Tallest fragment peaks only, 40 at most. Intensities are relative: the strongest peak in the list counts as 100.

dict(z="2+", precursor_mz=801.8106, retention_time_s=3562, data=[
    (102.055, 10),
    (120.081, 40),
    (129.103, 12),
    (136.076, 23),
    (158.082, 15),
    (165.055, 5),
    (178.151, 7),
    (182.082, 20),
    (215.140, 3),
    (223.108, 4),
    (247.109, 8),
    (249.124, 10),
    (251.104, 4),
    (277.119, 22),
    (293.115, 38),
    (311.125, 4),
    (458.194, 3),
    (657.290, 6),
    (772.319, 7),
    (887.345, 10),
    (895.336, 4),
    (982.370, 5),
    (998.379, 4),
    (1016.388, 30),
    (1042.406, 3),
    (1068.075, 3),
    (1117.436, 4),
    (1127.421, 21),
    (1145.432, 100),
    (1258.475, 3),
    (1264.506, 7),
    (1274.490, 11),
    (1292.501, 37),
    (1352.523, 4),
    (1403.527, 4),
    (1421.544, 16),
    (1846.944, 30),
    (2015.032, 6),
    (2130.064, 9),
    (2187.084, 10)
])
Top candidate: YSDKYDDEEFEY 99%
PTMs: none
Molecular formula: C72H91N13O29
Monoisotopic mass: 1601.6046 Da
Precursor mass error: +1.3 ppm
Protein match: Cyclin-dependent kinases regulatory subunit 1 (CKS1B, P61024)
Protein's organism: Homo sapiens
Neutral mass: 1601.607 Da
Order taken from the database: Y1-S2, D3-Y5
Matched peaks: 102.06 [imm. E], 120.08 [imm. F], 136.08 [imm. Y], 182.08 [y1+], 223.11 [a2+], 249.12 [int. EF-CO], 251.10 [b2+], 277.12 [int. EF], 293.12 [y2-H2O+], 311.13 [y2+], 458.19 [y3+], 657.29 [b5+], 772.32 [b6+], 887.35 [b7+], 998.38 [b8-H2O+], 1016.39 [b8+], 1117.44 [a9+], 1127.42 [b9-H2O+], 1145.43 [b9+], 1264.51 [a10+], 1274.49 [b10-H2O+], 1292.50 [b10+], 1352.52 [y10+], 1403.53 [b11-H2O+], 1421.54 [b11+]

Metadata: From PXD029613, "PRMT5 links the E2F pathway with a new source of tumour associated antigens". Material from Homo sapiens was analysed. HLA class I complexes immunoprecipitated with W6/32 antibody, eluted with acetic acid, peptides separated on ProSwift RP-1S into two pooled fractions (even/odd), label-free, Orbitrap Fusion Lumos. Recorded for this sample: strain: HCT116; material: colon cancer cells. Measurement was carried out with no protease digestion. Mass spectrometer used: Orbitrap Fusion Lumos.